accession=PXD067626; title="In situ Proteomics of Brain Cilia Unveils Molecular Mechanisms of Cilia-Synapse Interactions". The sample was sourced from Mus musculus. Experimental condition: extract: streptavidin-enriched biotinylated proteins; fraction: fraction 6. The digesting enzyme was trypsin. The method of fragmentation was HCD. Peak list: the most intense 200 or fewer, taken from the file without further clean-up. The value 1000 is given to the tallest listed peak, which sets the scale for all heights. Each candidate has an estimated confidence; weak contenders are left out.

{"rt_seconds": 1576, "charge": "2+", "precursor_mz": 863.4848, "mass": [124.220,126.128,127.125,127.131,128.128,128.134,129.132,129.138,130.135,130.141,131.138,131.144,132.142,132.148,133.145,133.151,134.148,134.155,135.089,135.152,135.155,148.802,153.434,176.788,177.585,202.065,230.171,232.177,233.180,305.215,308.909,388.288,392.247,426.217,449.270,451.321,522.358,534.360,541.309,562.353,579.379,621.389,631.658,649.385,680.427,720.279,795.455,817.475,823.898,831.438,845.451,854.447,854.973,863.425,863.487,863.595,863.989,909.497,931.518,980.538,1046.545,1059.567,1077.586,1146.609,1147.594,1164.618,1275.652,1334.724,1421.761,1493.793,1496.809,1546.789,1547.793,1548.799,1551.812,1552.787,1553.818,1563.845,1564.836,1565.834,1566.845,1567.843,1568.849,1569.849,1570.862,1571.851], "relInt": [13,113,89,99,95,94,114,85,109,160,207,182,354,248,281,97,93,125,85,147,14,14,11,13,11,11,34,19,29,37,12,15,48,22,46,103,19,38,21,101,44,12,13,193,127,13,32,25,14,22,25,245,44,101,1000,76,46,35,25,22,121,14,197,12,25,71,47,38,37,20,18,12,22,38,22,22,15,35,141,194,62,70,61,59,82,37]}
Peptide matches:
#1 [TMTpro]-SGLSPANDTGAK[TMTpro], secure
Mods: a TMTpro tag on the N-terminus and a TMTpro tag on K12 | Molecular formula: C61[13C]14H126N16[15N]4O25 | Calculated monoisotopic mass: 1724.9554 Da | Intensity explained: 75% | Bond coverage: 11 of 11 | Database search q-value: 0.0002 | Source protein: Glycylpeptide N-tetradecanoyltransferase 1 (Nmt1, O70310) | Position in protein: 44-55 | Species: Mus musculus | Neutral mass: 1724.955 Da
Explained peaks: reporter ion 126.128, reporter ion 127.125, reporter ion 127.131, reporter ion 128.128, reporter ion 128.134, reporter ion 129.132, reporter ion 129.138, reporter ion 130.135, reporter ion 130.141, reporter ion 131.138, reporter ion 131.144, reporter ion 132.142, reporter ion 132.148, reporter ion 133.145, reporter ion 133.151, reporter ion 134.148, reporter ion 134.155, reporter ion 135.152, reporter ion 135.155, intact tag 305.215, b(1) 392.247, b(2) 449.270, y(1) 451.321, y(2) 522.358, a(3) 534.360, b(3) 562.353, y(3) 579.379, a(4) 621.389, b(4) 649.385, y(4) 680.427, y(5) 795.455, b(6) 817.475, precursor-NH3++ 854.973, precursor++ 863.487, precursor++ M+1 863.989, y(6) 909.497, b(7) 931.518, y(7) 980.538, b(8) 1046.545, y(8)-H2O 1059.567, y(8) 1077.586, y(9)-H2O 1146.609, b(9) 1147.594, y(9) 1164.618, b(11) 1275.652, y(11) 1334.724